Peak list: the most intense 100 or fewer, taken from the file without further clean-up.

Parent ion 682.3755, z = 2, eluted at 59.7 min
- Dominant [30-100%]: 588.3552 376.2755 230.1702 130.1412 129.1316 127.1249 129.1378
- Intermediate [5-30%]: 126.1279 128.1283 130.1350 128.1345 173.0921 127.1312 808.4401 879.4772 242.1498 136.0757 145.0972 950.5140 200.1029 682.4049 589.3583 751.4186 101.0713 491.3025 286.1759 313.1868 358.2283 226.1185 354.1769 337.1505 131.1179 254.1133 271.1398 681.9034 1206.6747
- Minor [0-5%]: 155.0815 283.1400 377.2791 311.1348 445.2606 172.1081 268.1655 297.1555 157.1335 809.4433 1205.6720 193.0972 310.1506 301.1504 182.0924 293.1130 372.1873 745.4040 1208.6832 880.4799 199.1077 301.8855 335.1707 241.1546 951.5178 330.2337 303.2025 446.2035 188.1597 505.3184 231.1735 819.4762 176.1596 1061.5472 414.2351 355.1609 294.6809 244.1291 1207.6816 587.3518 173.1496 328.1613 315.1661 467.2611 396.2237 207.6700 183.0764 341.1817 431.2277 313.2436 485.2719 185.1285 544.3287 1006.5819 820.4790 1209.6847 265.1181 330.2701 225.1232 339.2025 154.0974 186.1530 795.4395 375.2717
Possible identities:
1. TAIQAAGYPDK[+229.1629] | high, 99%
Precursor error: +1.3 ppm; Cleavages seen: 9 of 10; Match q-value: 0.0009; Protein match: Beta-enolase (Eno3, P21550); Position in protein: 229-239; Species: Mus musculus; Order not shown by the fragments: T1-A2
Interpreted peaks: y(1) at 376.2755 | y(2) at 491.3025 | y(3) at 588.3552 | y(4) at 751.4186 | y(5) at 808.4401 | y(6) at 879.4772 | y(7) at 950.5140 | b(2) at 173.0921 | b(3) at 286.1759 | b(4) at 414.2351 | b(5) at 485.2719 | y(8)-17 at 1061.5472 | b(2)-18 at 155.0815 | b(3)-18 at 268.1655 | b(4)-18 at 396.2237 | b(5)-18 at 467.2611 | a(2) at 145.0972 | int. AI-28 at 157.1335 | int. QA-28 at 172.1081 | int. AI at 185.1285 | int. QA at 200.1029 | int. IQ at 242.1498 | int. QAA at 271.1398 | int. AIQ at 313.1868 | int. QAAG at 328.1613 | immonium Q at 101.0713 | immonium Y at 136.0757 | whole tag at 230.1702 | reporter ion at 126.1279 | reporter ion at 127.1249 | reporter ion at 127.1312 | reporter ion at 128.1283 | reporter ion at 128.1345 | reporter ion at 129.1316 | reporter ion at 129.1378 | reporter ion at 130.1350 | reporter ion at 130.1412 | whole tag M+1 at 231.1735 | y(1) M+1 at 377.2791 | y(3) M+1 at 589.3583 | y(5) M+1 at 809.4433 | y(6) M+1 at 880.4799 | y(7) M+1 at 951.5178

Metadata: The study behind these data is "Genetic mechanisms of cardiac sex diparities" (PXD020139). The sample was prepared from Mus musculus. Recorded for this sample: material: heart; mixed conditions: sexes and strains or genotypes in one TMT set; fraction: 3. enzyme=trypsin. Run on Q Exactive HF, fragmented with HCD.